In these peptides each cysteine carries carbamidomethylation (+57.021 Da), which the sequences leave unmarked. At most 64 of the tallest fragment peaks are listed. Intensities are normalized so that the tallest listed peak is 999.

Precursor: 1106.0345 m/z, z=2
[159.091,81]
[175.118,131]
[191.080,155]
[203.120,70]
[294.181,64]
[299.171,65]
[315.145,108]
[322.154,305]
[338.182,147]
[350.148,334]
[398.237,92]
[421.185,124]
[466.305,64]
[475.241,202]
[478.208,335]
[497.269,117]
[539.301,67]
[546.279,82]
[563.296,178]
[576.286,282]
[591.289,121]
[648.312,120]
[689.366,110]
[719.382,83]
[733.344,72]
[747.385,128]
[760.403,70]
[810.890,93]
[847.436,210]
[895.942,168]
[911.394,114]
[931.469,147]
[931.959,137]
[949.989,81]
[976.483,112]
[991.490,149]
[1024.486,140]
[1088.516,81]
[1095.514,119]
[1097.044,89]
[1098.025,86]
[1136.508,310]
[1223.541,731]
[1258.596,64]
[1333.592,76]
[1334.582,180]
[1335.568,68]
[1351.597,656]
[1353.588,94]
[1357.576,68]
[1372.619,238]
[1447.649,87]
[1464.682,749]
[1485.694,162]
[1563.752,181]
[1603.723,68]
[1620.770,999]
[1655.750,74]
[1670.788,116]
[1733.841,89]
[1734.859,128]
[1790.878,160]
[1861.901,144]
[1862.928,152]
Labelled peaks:
W immonium: 159.091
y1+: 175.118
internal AGIG: 299.171
internal WAG: 315.145
a2+: 322.154
y2+: 338.182
b2+: 350.148
internal GVLQ: 398.237
b3+: 421.185
y3+: 475.241
b4+: 478.208
a5+: 563.296
y4+: 576.286
b5+: 591.289
b6+: 648.312
y5+: 689.366
a7+: 719.382
b7+: 747.385
y6+: 760.403
y14++: 810.890
y7+: 847.436
y16++: 895.942
y17++: 931.469
y8+: 976.483
y9+: 1136.508
y10+: 1223.541
y11-H2O+: 1333.592
y11-NH3+: 1334.582
y11+: 1351.597
y12-NH3+: 1447.649
y12+: 1464.682
y13+: 1563.752
y14+: 1620.770
y15+: 1733.841
y15+ isotope: 1734.859
y16+: 1790.878
y17+: 1861.901
Peptide matches:
* YWAGIGVLQSCESALTHYR	firm, 99%
PTMs: only the fixed ones; Chemical formula: C99H147N27O29S; Calculated mass: 2210.0579 Da; Explained intensity: 75%; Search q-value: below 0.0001; Order not shown by the fragments: Y1-W2

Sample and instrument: The sample was prepared from Homo sapiens. Sample conditions: material: retinal pigment epithelium, organelle-enriched fraction; clinical group: early AMD (Minnesota Grading System stage 2). For digestion, trypsin was used. MS/MS acquired on Orbitrap Fusion Lumos.